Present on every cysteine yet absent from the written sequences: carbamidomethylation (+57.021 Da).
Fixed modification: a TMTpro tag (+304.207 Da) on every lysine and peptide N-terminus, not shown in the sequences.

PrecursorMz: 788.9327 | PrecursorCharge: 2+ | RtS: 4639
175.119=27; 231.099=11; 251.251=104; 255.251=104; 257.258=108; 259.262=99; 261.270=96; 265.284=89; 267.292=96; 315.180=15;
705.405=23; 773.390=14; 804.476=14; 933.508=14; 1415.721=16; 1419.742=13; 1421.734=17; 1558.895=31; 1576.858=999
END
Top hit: ASLEVENQNLR 90%
Modifications: only the fixed ones
Intensity explained: 58%
Bond coverage: 4 of 10
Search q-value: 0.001
Precursor neutral mass: 1575.851 Da
Cleavage: one end was not made by the enzyme
Fragment ions:
- precursor, 1576.858
- y1, 175.119
- b4, 705.405
- b6, 933.508
- y6, 773.390
- b5, 804.476

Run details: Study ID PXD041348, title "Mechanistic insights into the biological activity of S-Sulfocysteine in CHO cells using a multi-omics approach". The origin of the sample is Cricetulus griseus. Sample conditions: run type: fraction series; strain: CHO-K1 GS; material: cells; extract: tryptic peptides, high pH reversed-phase fraction; fraction: fraction 1. Protease: trypsin. Instrument | timsTOF Pro.